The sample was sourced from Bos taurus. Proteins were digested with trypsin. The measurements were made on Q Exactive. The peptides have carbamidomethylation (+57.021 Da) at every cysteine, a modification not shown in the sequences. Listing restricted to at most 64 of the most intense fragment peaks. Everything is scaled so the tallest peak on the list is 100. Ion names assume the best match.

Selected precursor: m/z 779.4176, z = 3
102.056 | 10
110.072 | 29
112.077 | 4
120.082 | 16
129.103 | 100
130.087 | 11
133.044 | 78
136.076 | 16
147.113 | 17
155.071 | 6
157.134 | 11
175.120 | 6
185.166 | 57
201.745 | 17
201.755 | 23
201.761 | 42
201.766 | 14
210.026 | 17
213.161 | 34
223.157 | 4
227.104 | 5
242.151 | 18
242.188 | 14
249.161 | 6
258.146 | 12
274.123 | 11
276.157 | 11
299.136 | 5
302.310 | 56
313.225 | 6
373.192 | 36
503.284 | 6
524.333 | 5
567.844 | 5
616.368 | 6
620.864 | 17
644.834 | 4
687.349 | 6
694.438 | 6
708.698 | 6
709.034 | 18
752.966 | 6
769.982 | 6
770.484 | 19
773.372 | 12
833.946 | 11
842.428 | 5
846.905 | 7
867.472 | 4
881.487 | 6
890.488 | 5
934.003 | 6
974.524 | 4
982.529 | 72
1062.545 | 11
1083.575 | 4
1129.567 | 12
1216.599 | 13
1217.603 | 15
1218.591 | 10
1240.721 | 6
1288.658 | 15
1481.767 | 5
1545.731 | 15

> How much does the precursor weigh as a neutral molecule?
In daltons, 2335.231, from (m/z − 1.00728) × 3.

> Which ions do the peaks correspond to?
147.11 is y1, 276.16 is y2, 503.28 is y4, 616.37 is y5, 881.49 is y7, 1481.77 is y12, 833.95 is y14 2+, 890.49 is y15 2+, 934.00 is y16 2+, 982.53 is y17 2+, 1062.55 is y18 2+, 708.70 is y18 3+, 213.16 is b2, 373.19 is b3, 129.10 is y1-H2O, 130.09 is y1-NH3, 258.15 is y2-H2O, 185.17 is a2, 102.06 is E immonium, 110.07 is H immonium, 133.04 is C(cam) immonium

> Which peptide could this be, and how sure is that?
VLCPSLGKTEELQHQLNLEK, confident, 99%